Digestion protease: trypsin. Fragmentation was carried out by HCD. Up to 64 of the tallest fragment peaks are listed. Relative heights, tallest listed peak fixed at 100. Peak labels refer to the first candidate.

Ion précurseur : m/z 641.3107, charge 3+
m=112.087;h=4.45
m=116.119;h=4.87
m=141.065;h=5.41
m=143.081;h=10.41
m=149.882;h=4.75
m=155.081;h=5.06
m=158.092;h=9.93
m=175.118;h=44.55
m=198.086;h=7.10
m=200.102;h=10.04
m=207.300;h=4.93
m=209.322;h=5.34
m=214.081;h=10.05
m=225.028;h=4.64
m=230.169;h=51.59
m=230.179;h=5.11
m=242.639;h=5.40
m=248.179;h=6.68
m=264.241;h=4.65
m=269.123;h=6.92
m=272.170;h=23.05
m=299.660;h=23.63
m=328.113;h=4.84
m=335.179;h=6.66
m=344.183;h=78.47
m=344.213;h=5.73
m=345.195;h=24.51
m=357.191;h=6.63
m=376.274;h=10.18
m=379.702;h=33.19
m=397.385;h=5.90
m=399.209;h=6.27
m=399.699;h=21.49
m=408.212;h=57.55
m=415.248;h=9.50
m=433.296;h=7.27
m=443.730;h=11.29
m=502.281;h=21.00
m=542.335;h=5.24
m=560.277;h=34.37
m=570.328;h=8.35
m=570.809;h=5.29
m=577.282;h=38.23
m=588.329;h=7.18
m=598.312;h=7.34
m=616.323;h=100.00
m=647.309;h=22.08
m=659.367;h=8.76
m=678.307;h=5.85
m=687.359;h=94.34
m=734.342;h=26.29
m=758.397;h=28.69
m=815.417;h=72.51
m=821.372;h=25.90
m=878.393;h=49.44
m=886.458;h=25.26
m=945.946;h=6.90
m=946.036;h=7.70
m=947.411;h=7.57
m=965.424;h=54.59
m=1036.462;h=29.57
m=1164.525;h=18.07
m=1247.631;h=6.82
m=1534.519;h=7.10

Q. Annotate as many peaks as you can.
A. 175.118 y1, 560.277 y5, 647.309 y6, 734.342 y7, 821.372 y8, 878.393 y9, 965.424 y10, 1036.462 y11, 1164.525 y13, 344.213 b1, 415.248 b2, 502.281 b3, 616.323 b4, 687.359 b5, 758.397 b6, 815.417 b7, 886.458 b8, 158.092 y1-NH3, 947.411 y10-H2O, 598.312 b4-H2O, 588.329 a4, 659.367 a5, 143.081 int AA, 200.102 int AQ, 112.087 Imm-R-NH3, 230.169 cleaved tag

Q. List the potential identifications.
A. [TMT6plex]-NASNAAGAASGSSSGAQER
Match confidence: high, 99%

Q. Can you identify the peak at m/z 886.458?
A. The peak at m/z 886.458 is b8: the first 8 residues (NASNAAGA), charge 1+.